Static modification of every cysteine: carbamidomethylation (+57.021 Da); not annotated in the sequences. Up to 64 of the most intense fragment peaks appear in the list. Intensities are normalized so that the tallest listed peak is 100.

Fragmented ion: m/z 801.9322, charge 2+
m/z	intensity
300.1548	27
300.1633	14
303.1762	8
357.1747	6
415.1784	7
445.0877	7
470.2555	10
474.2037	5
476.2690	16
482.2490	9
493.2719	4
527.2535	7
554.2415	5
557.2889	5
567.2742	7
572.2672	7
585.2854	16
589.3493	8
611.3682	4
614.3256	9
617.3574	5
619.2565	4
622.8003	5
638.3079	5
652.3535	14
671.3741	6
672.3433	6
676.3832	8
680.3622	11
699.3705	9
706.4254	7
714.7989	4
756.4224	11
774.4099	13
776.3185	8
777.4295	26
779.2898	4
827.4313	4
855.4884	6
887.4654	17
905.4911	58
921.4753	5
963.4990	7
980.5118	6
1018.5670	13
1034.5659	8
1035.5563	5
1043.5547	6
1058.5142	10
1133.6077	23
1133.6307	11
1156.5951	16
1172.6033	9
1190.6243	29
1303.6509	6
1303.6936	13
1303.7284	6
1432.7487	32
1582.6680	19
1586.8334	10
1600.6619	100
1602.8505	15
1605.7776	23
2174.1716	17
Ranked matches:
- GIELGDIQTSIESIK	0.99
Mods: none
Chemical formula: C69H119N17O26
Precursor mass error: -0.9 ppm
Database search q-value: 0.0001
From protein: Oxysterol-binding protein (OSBPL8, A0A3Q1LU41)
Residues: 837-851
Neutral mass: 1601.850 Da
Order not shown by the fragments: G1-I2, E12-K15
What each peak is: {"300.1548": "b3", "357.1747": "int DIQ", "415.1784": "int ELGD", "470.2555": "b5", "476.2690": "y4", "557.2889": "a6", "567.2742": "b6-H2O", "585.2854": "b6", "589.3493": "y5", "652.3535": "y12++", "676.3832": "y6", "680.3622": "b7-H2O", "777.4295": "y7", "887.4654": "y8-H2O", "905.4911": "y8", "1018.5670": "y9", "1133.6077": "y10", "1172.6033": "y11-H2O", "1190.6243": "y11", "1303.6936": "y12", "1432.7487": "y13", "1602.8505": "precursor"}

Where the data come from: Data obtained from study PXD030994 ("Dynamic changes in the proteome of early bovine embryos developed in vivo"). Taxon: Bos taurus. Experimental condition: strain: Holstein (donor dams); material: pooled embryos; setting: developed in vivo; time: blastocyst. Digested with trypsin. The mass spectrometer was timsTOF Pro.